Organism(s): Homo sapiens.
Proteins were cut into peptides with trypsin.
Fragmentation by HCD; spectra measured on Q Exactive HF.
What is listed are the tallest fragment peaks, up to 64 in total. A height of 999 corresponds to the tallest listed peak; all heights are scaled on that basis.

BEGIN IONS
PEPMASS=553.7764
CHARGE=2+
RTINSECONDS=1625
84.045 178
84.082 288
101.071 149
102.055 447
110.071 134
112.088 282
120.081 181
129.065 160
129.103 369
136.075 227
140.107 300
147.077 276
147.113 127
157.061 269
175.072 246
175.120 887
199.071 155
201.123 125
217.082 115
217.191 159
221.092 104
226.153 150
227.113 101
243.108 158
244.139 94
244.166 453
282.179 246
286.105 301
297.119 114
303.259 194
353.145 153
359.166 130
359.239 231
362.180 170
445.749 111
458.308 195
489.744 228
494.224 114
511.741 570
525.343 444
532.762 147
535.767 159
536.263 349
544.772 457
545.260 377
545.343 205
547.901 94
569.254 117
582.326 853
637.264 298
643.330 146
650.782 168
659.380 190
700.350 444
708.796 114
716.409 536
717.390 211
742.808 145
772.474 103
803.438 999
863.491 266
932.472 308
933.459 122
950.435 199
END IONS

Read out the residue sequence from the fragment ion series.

The 2+ precursor at m/z 553.7764 corresponds to a neutral mass of 1105.538 Da.

y ladder (C-terminus first), start = water + proton (19.018):
y1 175.120: +156.102 = R
y? 359.239: +184.119 = possibly A + L/I (order not shown)
y? 458.308: +99.069 = V
y? 545.343: +87.035 = S
y? 659.380: +114.037 = N
y? 716.409: +57.029 = G
y? 803.438: +87.029 = S
y? 932.472: +129.034 = E
MH+ exceeds the last y ion by 174.07, corresponding to tentatively S + S

Together the steps give <174.07>ESGNSV<184.119>R, with each open stretch written as its mass.

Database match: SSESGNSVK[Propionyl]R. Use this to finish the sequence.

174.07: SS, 174.064 by calculation
184.119: K[Propionyl], 184.121 by calculation
The whole peptide comes to 1105.536 Da, against 1105.538 measured.

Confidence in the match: 90%
Annotated peaks:
84.045  immonium E-H2O
102.055  immonium E
112.088  immonium R-NH3
147.077  a2
157.061  b2-H2O
175.072  b2
175.120  y1
286.105  b3-H2O
359.239  y2
458.308  y3
544.772  parent-H2O++
545.260  parent-NH3++
545.343  y4
659.380  y5
716.409  y6
803.438  y7
932.472  y8